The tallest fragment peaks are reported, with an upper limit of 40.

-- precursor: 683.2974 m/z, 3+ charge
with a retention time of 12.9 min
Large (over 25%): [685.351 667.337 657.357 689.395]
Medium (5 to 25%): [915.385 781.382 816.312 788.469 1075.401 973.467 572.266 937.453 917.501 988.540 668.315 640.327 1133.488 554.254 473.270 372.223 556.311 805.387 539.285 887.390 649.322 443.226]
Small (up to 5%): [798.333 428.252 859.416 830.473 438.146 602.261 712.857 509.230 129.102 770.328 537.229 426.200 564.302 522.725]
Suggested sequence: FTDEHGEVC[Carbamidomethyl]PANW[Dioxidation]TPGAK (0.40); or anything else (0.60)
Assignments:
| m/z | ion |
|---|---|
| 129.102 | y1-H2O |
| 372.223 | y4 |
| 473.270 | y5 |
| 805.387 | y7 |
| 816.312 | b7 |
| 887.390 | a8 |
| 915.385 | b8 |
| 973.467 | y9 |
| 1075.401 | b9 |
| 1133.488 | y10 |

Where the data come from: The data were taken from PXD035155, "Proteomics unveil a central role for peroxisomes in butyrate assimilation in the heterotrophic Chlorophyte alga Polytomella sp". This sample is of Polytomella sp. SAG 198.80 origin. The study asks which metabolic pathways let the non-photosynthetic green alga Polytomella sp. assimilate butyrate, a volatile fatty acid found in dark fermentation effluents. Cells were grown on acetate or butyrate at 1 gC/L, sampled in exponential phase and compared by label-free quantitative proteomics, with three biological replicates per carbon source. Sample conditions: strain: SAG 198.80; material: cells; medium: HAP medium with acetate (1 gC/L); time: exponential growth phase. Proteolysis: trypsin. The instrument was Q Exactive HF.